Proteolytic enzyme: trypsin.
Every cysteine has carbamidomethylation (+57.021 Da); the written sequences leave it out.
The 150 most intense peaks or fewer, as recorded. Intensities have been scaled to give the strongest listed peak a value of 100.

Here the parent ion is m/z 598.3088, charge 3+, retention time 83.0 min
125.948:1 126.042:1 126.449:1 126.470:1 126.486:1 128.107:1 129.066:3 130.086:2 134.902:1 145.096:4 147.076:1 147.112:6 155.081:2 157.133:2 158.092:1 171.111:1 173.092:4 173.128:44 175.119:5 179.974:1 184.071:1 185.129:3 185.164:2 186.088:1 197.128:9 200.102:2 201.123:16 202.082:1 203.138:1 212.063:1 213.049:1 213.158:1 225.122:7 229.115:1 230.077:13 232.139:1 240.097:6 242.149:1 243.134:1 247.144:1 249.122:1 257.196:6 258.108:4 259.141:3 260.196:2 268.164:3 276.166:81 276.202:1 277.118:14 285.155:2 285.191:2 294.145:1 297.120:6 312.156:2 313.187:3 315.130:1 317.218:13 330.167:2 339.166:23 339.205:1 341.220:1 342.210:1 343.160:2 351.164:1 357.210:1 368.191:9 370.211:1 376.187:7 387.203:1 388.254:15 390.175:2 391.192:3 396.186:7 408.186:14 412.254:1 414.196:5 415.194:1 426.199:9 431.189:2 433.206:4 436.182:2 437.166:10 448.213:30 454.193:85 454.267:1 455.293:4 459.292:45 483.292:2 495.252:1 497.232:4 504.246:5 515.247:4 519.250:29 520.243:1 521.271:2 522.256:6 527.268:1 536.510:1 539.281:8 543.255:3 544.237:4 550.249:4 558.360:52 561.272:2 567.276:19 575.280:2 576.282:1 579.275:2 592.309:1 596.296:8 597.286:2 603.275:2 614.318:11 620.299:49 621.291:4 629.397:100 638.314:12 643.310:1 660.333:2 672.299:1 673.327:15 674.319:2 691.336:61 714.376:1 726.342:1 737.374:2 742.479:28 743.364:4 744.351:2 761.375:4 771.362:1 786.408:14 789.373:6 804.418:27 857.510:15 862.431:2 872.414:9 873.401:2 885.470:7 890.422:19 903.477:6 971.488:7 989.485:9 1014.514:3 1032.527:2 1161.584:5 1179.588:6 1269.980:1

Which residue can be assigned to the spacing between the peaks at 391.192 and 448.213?
Difference 57.021, in line with glycine (G) (residue mass 57.021).

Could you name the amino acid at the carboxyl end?
R, arginine.

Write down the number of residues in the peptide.
Number of residues: 17.

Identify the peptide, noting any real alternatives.
SIEQGVFEVLATAGDTR
How sure: firm
Alternatives: n/a

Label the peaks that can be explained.
AG internal = 129.066, AT-CO internal = 145.096, AT-H2O internal = 155.081, LA-CO internal = 157.133, y1-NH3 = 158.092, AT internal = 173.092, a2 = 173.128, y1 = 175.119, LA internal = 185.129, VL-CO internal = 185.164, QG internal = 186.088, b2 = 201.123, VL internal = 213.158, IE-H2O internal = 225.122, EQ-H2O internal = 240.097, IE internal = 243.134, VF internal = 247.144, FE-CO internal = 249.122, EQ internal = 258.108, y2-NH3 = 259.141, y2 = 276.166, FE internal = 277.118, QGV internal = 285.155, EQG-H2O internal = 297.120, b3-H2O = 312.156, EQG internal = 315.130, b3 = 330.167, LATA internal = 357.210, VFE internal = 376.187, y3 = 391.192, EQGV internal = 414.196, y4-NH3 = 431.189, GVFE internal = 433.206, y4 = 448.213, b5-H2O = 497.232, b5 = 515.247, y5 = 519.250, parent-H2O³⁺ = 592.309, b6-H2O = 596.296, y6-NH3 = 603.275, b6 = 614.318, y6 = 620.299, y7-H2O = 673.327, y7-NH3 = 674.319, y7 = 691.336, b7-H2O = 743.364, b7-NH3 = 744.351, b7 = 761.375, y8-H2O = 786.408, y8 = 804.418, a8 = 862.431, b8-H2O = 872.414, b8-NH3 = 873.401, y9-H2O = 885.470, b8 = 890.422, y9 = 903.477, b9-H2O = 971.488, b9 = 989.485, y10-H2O = 1014.514, y10 = 1032.527, y11-H2O = 1161.584, y11 = 1179.588

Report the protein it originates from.
Endoplasmic reticulum chaperone BiP (SMACR_06157, A0A8S8ZYZ2), residues 246 to 262.

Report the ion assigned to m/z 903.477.
For m/z 903.477, the assignment is y9: the last 9 residues (VLATAGDTR), charge 1+.